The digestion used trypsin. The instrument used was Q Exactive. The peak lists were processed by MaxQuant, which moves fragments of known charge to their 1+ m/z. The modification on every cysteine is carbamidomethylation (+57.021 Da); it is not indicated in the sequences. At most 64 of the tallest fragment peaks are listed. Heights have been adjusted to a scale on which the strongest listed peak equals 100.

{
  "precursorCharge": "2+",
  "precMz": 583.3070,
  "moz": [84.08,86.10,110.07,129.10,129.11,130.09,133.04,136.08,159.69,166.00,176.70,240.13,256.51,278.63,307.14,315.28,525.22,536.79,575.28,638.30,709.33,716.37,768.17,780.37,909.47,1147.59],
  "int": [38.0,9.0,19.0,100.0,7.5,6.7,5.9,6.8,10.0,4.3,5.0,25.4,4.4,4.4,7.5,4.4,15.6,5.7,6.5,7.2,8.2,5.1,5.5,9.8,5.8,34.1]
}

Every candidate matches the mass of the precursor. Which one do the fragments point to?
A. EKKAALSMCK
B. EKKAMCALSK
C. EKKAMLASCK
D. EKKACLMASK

EKKAALSMCK, candidate A.

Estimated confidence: almost certain
Assignments: 84.08 = imm K-NH3 | 86.10 = imm L/I | 129.10 = y(1)-H2O | 130.09 = y(1)-NH3 | 133.04 = imm C(cam) | 240.13 = b(2)-H2O | 307.14 = y(2) | 525.22 = y(4) | 638.30 = y(5) | 709.33 = y(6) | 780.37 = y(7)